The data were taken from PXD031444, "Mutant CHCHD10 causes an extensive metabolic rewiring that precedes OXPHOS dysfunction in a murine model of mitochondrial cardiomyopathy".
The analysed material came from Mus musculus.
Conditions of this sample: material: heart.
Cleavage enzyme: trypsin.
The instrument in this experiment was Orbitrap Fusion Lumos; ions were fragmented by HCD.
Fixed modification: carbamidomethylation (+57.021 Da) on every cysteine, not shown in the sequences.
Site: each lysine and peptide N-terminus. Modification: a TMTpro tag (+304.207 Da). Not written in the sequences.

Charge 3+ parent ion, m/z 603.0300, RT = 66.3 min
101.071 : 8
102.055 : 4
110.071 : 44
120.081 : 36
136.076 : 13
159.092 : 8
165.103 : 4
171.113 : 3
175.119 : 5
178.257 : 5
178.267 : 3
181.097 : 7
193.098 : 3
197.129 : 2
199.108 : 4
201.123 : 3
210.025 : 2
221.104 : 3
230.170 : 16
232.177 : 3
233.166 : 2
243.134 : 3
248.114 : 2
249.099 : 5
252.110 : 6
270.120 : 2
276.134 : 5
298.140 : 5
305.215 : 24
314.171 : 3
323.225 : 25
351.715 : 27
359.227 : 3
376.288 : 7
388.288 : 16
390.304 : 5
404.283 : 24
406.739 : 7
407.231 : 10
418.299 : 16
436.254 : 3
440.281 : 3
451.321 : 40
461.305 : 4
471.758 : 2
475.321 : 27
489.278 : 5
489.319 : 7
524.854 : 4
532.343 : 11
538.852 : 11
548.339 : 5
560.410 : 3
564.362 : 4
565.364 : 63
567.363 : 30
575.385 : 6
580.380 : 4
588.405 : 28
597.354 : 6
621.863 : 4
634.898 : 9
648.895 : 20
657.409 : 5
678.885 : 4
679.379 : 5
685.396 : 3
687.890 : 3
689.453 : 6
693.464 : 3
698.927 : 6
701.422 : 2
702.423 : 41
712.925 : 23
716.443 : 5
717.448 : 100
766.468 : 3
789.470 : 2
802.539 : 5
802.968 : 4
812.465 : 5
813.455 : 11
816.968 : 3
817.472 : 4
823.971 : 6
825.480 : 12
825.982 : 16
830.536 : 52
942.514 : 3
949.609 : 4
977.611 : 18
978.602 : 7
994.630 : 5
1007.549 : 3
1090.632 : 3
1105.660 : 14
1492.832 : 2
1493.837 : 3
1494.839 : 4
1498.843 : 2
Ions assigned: [(451.321, "y1 +K"), (565.364, "y2 +N"), (702.423, "y3 +H"), (351.715, "y3^2+"), (489.278, "y5^2+ +FQ"), (1090.632, "y6 +I"), (404.283, "b1 +V"), (475.321, "b2 +A"), (588.405, "b3 +L"), (717.448, "b4 +E"), (830.536, "b5 +I"), (1105.660, "b7 +FQ"), (621.863, "b8^2+ +H"), (678.885, "b9^2+ +N"), (548.339, "y2-NH3"), (685.396, "y3-NH3"), (813.455, "y4-NH3"), (407.231, "y4-NH3^2+"), (376.288, "a1"), (560.410, "a3"), (689.453, "a4"), (802.539, "a5"), (597.354, "prec-NH3^3+"), (243.134, "LE internal"), (252.110, "HN internal"), (276.134, "FQ internal"), (314.171, "ALE internal"), (101.071, "immonium Q"), (102.055, "immonium E"), (110.071, "immonium H"), (120.081, "immonium F"), (305.215, "whole tag")]
Putative IDs: {"VALEIFQHNK": "99%"}
PTMs: only the fixed ones | Elemental formula: C71[13C]14H137N17[15N]4O21 | Monoisotopic mass: 1806.0649 Da | Error: +1.8 ppm | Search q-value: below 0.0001 | Protein match: Large ribosomal subunit protein mL39 (Mrpl39, Q9JKF7) | Residues: 222-231 | Observed mass: 1806.068 Da | Residues whose order the peaks leave open: F6-Q7